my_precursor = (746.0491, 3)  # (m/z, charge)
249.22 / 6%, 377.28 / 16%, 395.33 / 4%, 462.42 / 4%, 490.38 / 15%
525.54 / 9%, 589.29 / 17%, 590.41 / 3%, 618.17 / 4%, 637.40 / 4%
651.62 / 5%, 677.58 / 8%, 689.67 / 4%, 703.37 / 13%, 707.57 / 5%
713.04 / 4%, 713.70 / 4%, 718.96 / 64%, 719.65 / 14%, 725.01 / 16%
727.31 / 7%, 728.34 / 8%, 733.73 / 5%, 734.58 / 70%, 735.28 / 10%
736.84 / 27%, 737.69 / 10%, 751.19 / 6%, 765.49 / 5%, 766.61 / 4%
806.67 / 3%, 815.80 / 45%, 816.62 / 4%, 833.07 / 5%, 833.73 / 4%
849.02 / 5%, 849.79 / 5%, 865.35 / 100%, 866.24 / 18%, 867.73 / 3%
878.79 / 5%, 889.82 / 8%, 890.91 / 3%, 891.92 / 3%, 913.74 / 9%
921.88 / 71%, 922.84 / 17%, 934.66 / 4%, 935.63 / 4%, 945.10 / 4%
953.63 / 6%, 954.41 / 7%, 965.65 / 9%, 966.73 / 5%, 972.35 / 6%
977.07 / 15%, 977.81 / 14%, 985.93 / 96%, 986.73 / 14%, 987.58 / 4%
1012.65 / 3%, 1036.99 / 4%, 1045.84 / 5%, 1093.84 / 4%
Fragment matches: 637.40 [y5]; 765.49 [y6 +K]; 677.58 [y12(2+)]; 751.19 [y13(2+) +F]; 815.80 [y14(2+) +E]; 921.88 [y16(2+) +IV]; 985.93 [y17(2+) +Q]; 703.37 [y18(3+) +H]; 395.33 [b3 +EHQ]; 736.84 [b13(2+)]; 377.28 [b3-H2O]; 490.38 [b4-H2O]; 589.29 [b5-H2O]; 913.74 [b16-H2O(2+)]; 865.35 [y15(2+) or b7-H2O]; 590.41 [b5-H2O+i]
First choice: EHQIVEFFLGSALKDEVM[+15.9949]K 0.99
Formula: C101H158N24O31S; Neutral mass: 2235.125 Da

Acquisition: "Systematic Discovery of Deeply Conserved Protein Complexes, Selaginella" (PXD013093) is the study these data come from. The material is from Selaginella moellendorffii. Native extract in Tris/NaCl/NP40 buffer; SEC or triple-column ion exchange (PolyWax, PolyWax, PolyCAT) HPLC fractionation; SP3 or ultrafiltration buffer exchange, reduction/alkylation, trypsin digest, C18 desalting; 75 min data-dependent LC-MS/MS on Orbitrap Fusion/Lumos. The sample: run type: fraction series; material: green tissue; extract: native protein extract, size exclusion chromatography; fraction: SEC fraction 06. Proteolysis was carried out with trypsin. MS/MS acquired on Orbitrap Fusion Lumos. Fragments were measured at unit resolution, so match them within 0.5 m/z.